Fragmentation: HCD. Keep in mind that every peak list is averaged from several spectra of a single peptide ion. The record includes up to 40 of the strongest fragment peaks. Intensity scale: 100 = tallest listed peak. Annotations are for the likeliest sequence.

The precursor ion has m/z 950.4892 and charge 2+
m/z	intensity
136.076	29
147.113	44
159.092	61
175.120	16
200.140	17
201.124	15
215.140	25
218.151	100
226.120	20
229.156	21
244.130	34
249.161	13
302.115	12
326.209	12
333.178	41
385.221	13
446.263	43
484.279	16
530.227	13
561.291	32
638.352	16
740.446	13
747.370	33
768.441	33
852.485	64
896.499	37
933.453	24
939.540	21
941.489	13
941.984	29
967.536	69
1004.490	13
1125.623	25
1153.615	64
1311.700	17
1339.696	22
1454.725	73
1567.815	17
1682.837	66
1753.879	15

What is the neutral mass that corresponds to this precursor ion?
1898.964 Da, where the mass equals 2 times (m/z − 1.00728).

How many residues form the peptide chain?
Number of residues: 16.

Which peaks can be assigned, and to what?
147.113 is y1 +K | 218.151 is y2 +A | 333.178 is y3 +D | 446.263 is y4 +L | 561.291 is y5 +D | 747.370 is y6 +W | 933.453 is y7 +W | 1004.490 is y8 +A | 385.221 is b3 +RVE | 768.441 is b7 | 896.499 is b8 +Q | 967.536 is b9 +A | 1153.615 is b10 +W | 1339.696 is b11 +W | 1454.725 is b12 +D | 1567.815 is b13 +L | 1682.837 is b14 +D | 1753.879 is b15 +A | 200.140 is y2-18 | 201.124 is y2-17 | 740.446 is a7 | 939.540 is a9 | 1125.623 is a10 | 1311.700 is a11 | 941.489 is precursor-18^2+ | 941.984 is precursor-17^2+ | 302.115 is internal-WD | 530.227 is internal-WDLD | 159.092 is immonium W

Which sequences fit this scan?
RVEVNGIQAWWDLDAK
Confidence in the match: very strong, 99%
Other possibilities: nothing close

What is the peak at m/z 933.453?
The peak at m/z 933.453 comes from y7, that is, the last 7 residues (WWDLDAK), charge 1+.

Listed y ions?
y1, y2, y3, y4, y5, y6, y7 and y8.

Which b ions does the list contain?
b3, b7, b8, b9, b10, b11, b12, b13, b14 and b15.